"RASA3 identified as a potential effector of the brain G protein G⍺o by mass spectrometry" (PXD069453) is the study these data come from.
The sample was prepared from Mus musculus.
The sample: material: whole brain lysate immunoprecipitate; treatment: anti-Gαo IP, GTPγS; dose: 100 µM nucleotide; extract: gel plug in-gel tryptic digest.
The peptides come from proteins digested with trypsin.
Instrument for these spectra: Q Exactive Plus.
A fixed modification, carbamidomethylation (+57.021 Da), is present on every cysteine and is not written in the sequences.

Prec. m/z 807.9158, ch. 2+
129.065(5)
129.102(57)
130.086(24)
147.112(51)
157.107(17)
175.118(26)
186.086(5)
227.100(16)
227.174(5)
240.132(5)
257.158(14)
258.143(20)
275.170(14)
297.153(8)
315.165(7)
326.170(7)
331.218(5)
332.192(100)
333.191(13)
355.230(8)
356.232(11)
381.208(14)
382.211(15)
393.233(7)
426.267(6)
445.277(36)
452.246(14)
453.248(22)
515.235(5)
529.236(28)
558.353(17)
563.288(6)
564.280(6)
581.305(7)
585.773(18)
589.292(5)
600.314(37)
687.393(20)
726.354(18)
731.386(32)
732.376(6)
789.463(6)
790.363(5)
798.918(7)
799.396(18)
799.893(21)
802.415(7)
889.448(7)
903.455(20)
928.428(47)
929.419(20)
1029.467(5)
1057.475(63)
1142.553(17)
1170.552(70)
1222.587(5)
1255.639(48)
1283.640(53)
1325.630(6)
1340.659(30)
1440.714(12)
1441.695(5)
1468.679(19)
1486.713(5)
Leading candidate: RHVFGESDELIGQK, confident, 99%
Modified residues: none | Molecular formula: C70H111N21O23 | Mass error: +0.5 ppm | Explained intensity: 69% | Bond coverage: 9 of 13 | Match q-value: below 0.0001 | From protein: Triosephosphate isomerase (Tpi1, P17751) | Taxon: Mus musculus
Ion assignments:
129.065(5) <?>
129.102(57) <y1-H2O>
130.086(24) <y1-NH3>
147.112(51) <y1>
157.107(17) <?>
175.118(26) <?>
186.086(5) <int(GQ)>
227.100(16) <?>
227.174(5) <int(LI)>
240.132(5) <?>
257.158(14) <y2-H2O>
258.143(20) <y2-NH3>
275.170(14) <y2>
297.153(8) <?>
315.165(7) <y3-NH3>
326.170(7) <?>
331.218(5) <?>
332.192(100) <y3>
333.191(13) <?>
355.230(8) <?>
356.232(11) <?>
381.208(14) <?>
382.211(15) <?>
393.233(7) <b3>
426.267(6) <?>
445.277(36) <y4>
452.246(14) <?>
453.248(22) <?>
515.235(5) <?>
529.236(28) <b9²⁺>
558.353(17) <y5>
563.288(6) <?>
564.280(6) <?>
581.305(7) <?>
585.773(18) <b10²⁺>
589.292(5) <?>
600.314(37) <?>
687.393(20) <y6>
726.354(18) <b6>
731.386(32) <?>
732.376(6) <?>
789.463(6) <?>
790.363(5) <?>
798.918(7) <prec-H2O²⁺>
799.396(18) <prec-NH3²⁺>
799.893(21) <prec-NH3²⁺ 13C>
802.415(7) <y7>
889.448(7) <y8>
903.455(20) <?>
928.428(47) <b8>
929.419(20) <?>
1029.467(5) <a9>
1057.475(63) <b9>
1142.553(17) <a10>
1170.552(70) <b10>
1222.587(5) <y11>
1255.639(48) <a11>
1283.640(53) <b11>
1325.630(6) <?>
1340.659(30) <b12>
1440.714(12) <y13-H2O>
1441.695(5) <y13-NH3>
1468.679(19) <?>
1486.713(5) <?>